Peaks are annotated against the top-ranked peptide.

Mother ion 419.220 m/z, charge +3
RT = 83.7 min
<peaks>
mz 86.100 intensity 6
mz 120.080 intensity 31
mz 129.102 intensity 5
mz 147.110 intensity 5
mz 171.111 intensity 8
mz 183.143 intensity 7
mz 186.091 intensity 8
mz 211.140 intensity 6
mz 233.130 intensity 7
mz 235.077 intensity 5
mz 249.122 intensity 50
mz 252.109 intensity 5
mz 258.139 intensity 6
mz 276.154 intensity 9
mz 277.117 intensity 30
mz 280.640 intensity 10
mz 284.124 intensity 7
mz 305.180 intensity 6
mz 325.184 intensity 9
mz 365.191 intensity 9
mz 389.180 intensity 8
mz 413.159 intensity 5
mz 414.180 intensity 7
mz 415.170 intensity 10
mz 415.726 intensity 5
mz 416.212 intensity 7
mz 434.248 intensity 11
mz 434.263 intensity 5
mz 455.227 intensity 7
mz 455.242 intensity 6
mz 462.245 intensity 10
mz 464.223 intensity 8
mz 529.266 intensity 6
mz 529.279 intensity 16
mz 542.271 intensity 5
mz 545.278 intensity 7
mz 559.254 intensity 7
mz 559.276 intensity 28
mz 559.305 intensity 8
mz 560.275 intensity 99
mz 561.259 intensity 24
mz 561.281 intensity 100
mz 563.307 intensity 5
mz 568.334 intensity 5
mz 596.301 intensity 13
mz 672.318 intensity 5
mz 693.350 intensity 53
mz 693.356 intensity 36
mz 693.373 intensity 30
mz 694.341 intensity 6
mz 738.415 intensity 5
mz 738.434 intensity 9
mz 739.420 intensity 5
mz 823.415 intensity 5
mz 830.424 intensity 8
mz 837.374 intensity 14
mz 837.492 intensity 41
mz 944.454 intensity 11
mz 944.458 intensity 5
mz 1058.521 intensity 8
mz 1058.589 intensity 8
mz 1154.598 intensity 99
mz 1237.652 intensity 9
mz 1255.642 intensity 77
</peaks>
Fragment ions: 129.102 (y(1)-H2O); 171.111 (a(2)); 305.180 (y(3)); 365.191 (internal-INH); 389.180 (internal-PYQ); 416.212 (y(4)-NH3); 462.245 (internal-PINH); 464.223 (y(8)-NH3^2); 529.279 (y(9)^2); 545.278 (b(5)-H2O); 596.301 (y(5)); 693.356 (y(6)); 823.415 (b(7)); 830.424 (y(7)); 944.458 (y(8)); 1154.598 (y(10)); 1255.642 (p)
Leading candidate: TPINHPYQSAK
Estimated confidence: high, 99%
Mods: none | Formula: C56H86N16O17 | Calculated monoisotopic mass: 1254.6357 Da | From protein: Phenylalanine--tRNA ligase beta subunit (pheT, P56145) | Protein positions: 615-625 | Taxon: Helicobacter pylori | Precursor neutral mass: 1254.638 Da | Residues the ladder does not order: S9-K11

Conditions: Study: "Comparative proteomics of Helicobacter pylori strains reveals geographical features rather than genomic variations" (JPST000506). Sample conditions: organism: Helicobacter pylori. The protease used was trypsin.